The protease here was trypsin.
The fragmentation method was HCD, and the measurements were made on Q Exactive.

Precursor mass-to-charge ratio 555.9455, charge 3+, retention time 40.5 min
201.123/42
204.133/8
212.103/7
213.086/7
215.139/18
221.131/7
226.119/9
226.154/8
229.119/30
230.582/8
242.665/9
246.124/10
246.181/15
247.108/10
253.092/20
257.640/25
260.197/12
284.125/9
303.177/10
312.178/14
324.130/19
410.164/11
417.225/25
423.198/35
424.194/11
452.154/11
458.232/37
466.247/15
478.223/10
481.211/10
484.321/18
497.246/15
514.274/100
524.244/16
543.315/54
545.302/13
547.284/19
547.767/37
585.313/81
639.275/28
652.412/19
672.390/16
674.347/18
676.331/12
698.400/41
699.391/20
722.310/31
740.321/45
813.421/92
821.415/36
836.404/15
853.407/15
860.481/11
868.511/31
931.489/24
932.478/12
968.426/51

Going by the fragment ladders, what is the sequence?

For the precursor at m/z 555.9455 in charge state 3+, the neutral mass is 1664.815 Da.

Stepping through the y ions from the C-terminus, beginning from water plus a proton (19.018):
y2 303.177: +284.159 = a gap consistent with Q + R
y3 417.225: +114.048 = N
y4 514.274: +97.049 = P
y5 585.313: +71.039 = A
y6 698.400: +113.087 = L/I
y7 813.421: +115.021 = D
How far from the last y ion to MH+? 852.40 = a gap, left open

b series | from N-terminus | start H+ (1.007):
b2 253.092: +252.085 = a gap consistent with D + H
b3 324.130: +71.038 = A
b4 423.198: +99.068 = V
b5 524.244: +101.046 = T
b6 639.275: +115.031 = D
b7 740.321: +101.046 = T
b8 853.407: +113.086 = L/I
b9 968.426: +115.019 = D

Combined: {252.085}AVTDTLDLAPN{284.159}. These steps give only the mass of each gap. I and L are not distinguished.

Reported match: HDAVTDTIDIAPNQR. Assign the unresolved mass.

HD accounts for the 252.085 gap (calc. 252.086).
QR accounts for the 284.159 gap (calc. 284.160).
Calculated mass 1664.812 Da; observed 1664.815 Da.

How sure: almost certain, 99%
Identified fragments: 201.123 = int(VT), 212.103 = b4 2+, 215.139 = int(TI), 229.119 = int(ID), 253.092 = b2, 257.640 = y4 2+, 303.177 = y2, 324.130 = b3, 417.225 = y3, 423.198 = b4, 497.246 = y4-NH3, 514.274 = y4, 524.244 = b5, 585.313 = y5, 639.275 = b6, 698.400 = y6, 722.310 = b7-H2O, 740.321 = b7, 813.421 = y7, 853.407 = b8, 968.426 = b9